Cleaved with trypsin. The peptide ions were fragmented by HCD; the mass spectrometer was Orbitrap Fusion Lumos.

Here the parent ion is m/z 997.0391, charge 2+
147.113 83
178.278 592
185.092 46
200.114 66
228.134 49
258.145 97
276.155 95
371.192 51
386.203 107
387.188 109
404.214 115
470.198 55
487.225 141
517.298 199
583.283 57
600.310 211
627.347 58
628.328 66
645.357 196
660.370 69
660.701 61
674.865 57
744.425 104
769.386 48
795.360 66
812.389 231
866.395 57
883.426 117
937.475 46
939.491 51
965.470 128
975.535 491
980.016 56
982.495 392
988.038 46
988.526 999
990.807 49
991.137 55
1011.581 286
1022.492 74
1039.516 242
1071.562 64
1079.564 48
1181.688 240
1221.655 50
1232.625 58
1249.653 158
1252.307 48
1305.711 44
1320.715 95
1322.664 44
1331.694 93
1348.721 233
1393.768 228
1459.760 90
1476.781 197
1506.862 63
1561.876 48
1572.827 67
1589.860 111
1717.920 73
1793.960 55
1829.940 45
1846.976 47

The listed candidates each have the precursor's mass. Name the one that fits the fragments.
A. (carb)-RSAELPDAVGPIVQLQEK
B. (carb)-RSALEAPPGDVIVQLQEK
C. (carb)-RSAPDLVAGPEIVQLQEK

Result: A, (carb)-RSAELPDAVGPIVQLQEK. Matching the b and y ions to the spectrum gives 25 for A, 17 for B and 15 for C.

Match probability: 85%
Peak labels: precursor-NH3++ = 988.526 | b9 = 982.495 | y9 = 1011.581 | b10 = 1039.516 | y11 = 1181.688 | b13 = 1348.721 | b7 = 812.389 | y13 = 1393.768 | b5 = 600.310 | y4 = 517.298 | b14 = 1476.781 | y5 = 645.357 | b12 = 1249.653 | b4 = 487.225 | b9-NH3 = 965.470 | b8 = 883.426 | y3 = 404.214 | b15 = 1589.860 | y3-NH3 = 387.188 | y3-H2O = 386.203 | y6 = 744.425 | y2-H2O = 258.145 | y2 = 276.155 | b13-NH3 = 1331.694 | b14-NH3 = 1459.760 | y1 = 147.113 | b10-NH3 = 1022.492 | b16 = 1717.920 | b15-NH3 = 1572.827 | b1 = 200.114 | b7-NH3 = 795.360 | y5-NH3 = 628.328 | y14 = 1506.862 | b12-NH3 = 1232.625 | y5-H2O = 627.347 | b13++ = 674.865 | b8-NH3 = 866.395 | b5-NH3 = 583.283 | y17 = 1793.960 | b4-NH3 = 470.198 | int LQE = 371.192 | a12 = 1221.655 | int VQ = 228.134 | a15 = 1561.876 | b17 = 1846.976 | precursor-H2O++ = 988.038 | b17-NH3 = 1829.940